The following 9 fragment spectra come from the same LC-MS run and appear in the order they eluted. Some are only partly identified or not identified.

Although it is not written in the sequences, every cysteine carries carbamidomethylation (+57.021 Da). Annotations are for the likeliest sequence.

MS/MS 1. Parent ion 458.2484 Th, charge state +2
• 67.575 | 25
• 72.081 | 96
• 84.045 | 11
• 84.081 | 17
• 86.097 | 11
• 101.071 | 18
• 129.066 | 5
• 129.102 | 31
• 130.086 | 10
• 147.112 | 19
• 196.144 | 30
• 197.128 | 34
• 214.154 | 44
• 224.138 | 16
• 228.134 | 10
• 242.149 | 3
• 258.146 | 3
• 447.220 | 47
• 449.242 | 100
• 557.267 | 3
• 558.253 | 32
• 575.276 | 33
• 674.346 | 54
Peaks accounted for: 147.112 = y1, 447.220 = y4, 575.276 = y5, 674.346 = y6, 242.149 = b2, 129.102 = y1-H2O, 130.086 = y1-NH3, 258.146 = y2-H2O, 557.267 = y5-H2O, 558.253 = y5-NH3, 224.138 = b2-H2O, 101.071 = a1, 214.154 = a2, 449.242 = prec-H2O++, 228.134 = int VQ, 72.081 = Imm-V, 84.045 = Imm-E-H2O, 84.081 = Imm-K-NH3, 86.097 = Imm-L/I
Ranked matches:
- QIVQGNEK | 90%

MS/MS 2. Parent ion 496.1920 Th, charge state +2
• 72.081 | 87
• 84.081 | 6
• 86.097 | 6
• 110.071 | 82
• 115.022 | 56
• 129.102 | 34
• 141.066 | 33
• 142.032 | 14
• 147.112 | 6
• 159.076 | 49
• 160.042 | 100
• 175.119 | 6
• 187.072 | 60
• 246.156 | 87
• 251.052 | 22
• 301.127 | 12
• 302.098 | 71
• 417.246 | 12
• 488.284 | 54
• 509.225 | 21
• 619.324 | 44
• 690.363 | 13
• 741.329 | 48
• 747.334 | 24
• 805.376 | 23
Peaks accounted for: none made
Ranked matches: unidentified
Some peaks fit a peptide that may have been co-isolated: ADDAMAAAQK (2+), giving 147.112 = y1, 187.072 = b2, 302.098 = b3, 417.246 = y4, 488.284 = y5, 619.324 = y6, 690.363 = y7

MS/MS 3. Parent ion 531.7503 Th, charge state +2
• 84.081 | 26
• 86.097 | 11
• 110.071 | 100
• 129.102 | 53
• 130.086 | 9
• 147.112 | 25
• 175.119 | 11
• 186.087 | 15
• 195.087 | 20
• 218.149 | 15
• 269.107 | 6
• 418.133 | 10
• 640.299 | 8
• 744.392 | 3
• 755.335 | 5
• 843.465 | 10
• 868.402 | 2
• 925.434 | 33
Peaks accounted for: 175.119 = y1, 640.299 = y5, 755.335 = y6, 868.402 = y7, 925.434 = y8, 195.087 = b2, 86.097 = Imm-L/I, 110.071 = Imm-H
Ranked matches:
- HGLDSSQYR | 90%

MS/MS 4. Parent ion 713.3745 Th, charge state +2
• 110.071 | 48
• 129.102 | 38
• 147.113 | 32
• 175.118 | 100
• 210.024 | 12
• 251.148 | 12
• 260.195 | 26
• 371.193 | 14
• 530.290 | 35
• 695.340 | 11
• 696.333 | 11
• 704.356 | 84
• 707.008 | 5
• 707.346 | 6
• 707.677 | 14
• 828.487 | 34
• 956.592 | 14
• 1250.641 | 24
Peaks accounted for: none made
Ranked matches: no reliable match

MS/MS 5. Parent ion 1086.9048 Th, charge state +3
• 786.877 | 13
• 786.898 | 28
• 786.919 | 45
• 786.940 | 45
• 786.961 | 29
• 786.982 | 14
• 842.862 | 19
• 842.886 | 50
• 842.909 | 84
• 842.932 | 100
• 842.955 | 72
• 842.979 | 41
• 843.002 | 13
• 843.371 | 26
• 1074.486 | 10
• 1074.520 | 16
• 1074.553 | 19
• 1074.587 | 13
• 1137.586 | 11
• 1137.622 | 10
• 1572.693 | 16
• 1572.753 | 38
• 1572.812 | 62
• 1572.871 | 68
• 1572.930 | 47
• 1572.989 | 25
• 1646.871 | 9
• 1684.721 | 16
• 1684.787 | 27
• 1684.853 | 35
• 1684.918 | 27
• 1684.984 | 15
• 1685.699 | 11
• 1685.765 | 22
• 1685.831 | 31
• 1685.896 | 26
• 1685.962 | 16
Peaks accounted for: none made
Ranked matches: unknown

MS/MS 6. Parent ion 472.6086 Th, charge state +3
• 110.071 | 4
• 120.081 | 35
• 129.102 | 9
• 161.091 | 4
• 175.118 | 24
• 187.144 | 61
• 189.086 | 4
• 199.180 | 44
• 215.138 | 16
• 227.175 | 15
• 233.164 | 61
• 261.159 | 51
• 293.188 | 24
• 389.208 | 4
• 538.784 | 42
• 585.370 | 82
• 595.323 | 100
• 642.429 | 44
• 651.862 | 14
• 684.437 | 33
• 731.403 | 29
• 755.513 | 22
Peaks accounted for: 175.118 = y1, 389.208 = y6++, 538.784 = y9++, 595.323 = y10++, 651.862 = y11++, 227.175 = b2, 199.180 = a2, 120.081 = Imm-F
Ranked matches:
- LLLGLEFGNQRR | 45%
- LLIGLEFGNQRR | 45%
These differ only by I and L, which have the same mass.

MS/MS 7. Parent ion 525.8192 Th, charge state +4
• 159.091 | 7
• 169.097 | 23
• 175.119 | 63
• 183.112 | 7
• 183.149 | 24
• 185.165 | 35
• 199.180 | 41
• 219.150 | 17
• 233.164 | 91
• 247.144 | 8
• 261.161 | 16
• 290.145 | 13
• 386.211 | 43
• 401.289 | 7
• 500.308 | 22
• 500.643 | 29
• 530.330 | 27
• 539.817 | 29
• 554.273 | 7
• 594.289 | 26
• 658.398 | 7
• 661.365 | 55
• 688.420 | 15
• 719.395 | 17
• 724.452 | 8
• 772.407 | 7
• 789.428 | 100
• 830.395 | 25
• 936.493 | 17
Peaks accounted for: 175.119 = y1, 386.211 = y3, 724.452 = y6, 539.817 = y9++, 500.308 = y13+++, 247.144 = b2, 219.150 = a2, 500.643 = y13+++ isotope
Ranked matches:
- FVLLEPPLLPEKPIKPNR | 75%

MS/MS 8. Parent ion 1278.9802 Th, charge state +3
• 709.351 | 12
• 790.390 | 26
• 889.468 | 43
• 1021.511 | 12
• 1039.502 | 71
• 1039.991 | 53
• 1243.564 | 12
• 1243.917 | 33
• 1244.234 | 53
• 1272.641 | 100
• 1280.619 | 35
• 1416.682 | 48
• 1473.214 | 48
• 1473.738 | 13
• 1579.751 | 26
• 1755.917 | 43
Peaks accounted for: none made
Ranked matches: no reliable match

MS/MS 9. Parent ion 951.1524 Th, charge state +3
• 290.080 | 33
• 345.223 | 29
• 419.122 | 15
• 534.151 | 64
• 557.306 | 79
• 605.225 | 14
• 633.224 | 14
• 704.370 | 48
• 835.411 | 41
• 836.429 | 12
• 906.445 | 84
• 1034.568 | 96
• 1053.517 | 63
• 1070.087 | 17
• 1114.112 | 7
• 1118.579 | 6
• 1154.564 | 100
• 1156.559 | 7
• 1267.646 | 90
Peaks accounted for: 345.223 = y3, 557.306 = y5, 704.370 = y6, 835.411 = y7, 906.445 = y8, 1053.517 = y9, 1154.564 = y10, 1267.646 = y11
Ranked matches:
- LRADIGSLAKSEEDVLTFAMFPDIGR | 90%

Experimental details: The sample was taken from Pseudomonas putida KT2440. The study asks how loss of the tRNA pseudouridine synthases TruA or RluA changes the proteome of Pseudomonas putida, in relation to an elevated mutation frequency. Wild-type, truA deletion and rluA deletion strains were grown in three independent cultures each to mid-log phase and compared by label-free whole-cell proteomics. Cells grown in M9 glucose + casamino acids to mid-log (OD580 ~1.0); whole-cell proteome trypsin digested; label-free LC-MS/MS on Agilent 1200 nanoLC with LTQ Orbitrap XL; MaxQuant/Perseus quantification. Experimental condition: strain: PaW85 (KT2440 isogenic); material: whole cells; genotype: rluA deletion; medium: M9 glucose + casamino acids; time: mid-log phase. For digestion, trypsin was used. Instrument of acquisition: LTQ Orbitrap XL.